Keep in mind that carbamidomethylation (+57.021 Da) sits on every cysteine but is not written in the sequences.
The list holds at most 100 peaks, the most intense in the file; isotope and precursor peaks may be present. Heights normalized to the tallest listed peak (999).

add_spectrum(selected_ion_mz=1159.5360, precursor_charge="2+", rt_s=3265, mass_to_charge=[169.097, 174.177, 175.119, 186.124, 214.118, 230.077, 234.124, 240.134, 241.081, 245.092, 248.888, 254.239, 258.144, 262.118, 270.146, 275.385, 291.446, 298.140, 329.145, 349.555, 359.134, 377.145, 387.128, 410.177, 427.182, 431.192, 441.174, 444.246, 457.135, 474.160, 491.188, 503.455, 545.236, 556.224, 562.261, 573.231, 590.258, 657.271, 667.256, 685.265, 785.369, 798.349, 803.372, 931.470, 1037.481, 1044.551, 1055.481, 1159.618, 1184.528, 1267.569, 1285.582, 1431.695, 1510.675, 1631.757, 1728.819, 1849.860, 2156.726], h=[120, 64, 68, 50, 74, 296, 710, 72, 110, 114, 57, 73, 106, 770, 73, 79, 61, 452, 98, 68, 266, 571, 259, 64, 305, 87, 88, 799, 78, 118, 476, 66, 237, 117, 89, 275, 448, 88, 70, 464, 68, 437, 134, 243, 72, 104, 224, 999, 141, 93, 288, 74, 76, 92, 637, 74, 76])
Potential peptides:
1. NFDNVPAEEEEIKEETPAEK, almost certain, 99%
Molecular formula: C99H152N24O40
Monoisotopic mass: 2317.0598 Da
Error: -1.0 ppm
Explained intensity: 66%
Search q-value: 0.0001
Neutral mass: 2317.057 Da
Peak labels: 169.097: internal PA, 186.124: internal NV-CO, 214.118: internal NV, 230.077: internal DN, 234.124: a2+, 245.092: b2-NH3+, 258.144: y2-H2O+, 262.118: b2+, 270.146: internal TPA, 298.140: internal PAE, 329.145: internal DNV, 359.134: b3-H2O+, 377.145: b3+, 427.182: internal PAEE, 444.246: y4+, 474.160: b4-NH3+, 491.188: b4+, 556.224: internal PAEEE, 562.261: a5+, 573.231: b5-NH3+, 590.258: b5+, 685.265: internal PAEEEE, 785.369: y7-H2O+, 803.372: y7+, 931.470: y8+, 1044.551: y9+, 1431.695: y12+, 1631.757: y14+, 1728.819: y15+

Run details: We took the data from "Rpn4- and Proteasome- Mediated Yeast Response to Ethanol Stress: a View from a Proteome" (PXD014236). The sample under study is from Saccharomyces cerevisiae. Baker's yeast strains (wild type, RPN4 deletion, and reduced-proteasome PRE1 promoter mutant) were exposed briefly to ethanol. The proteomes were compared to see how the ubiquitin-proteasome system and Rpn4 shape the ethanol stress response. Sample conditions: medium: YPD. For digestion, trypsin was used. Spectra from Q Exactive HF.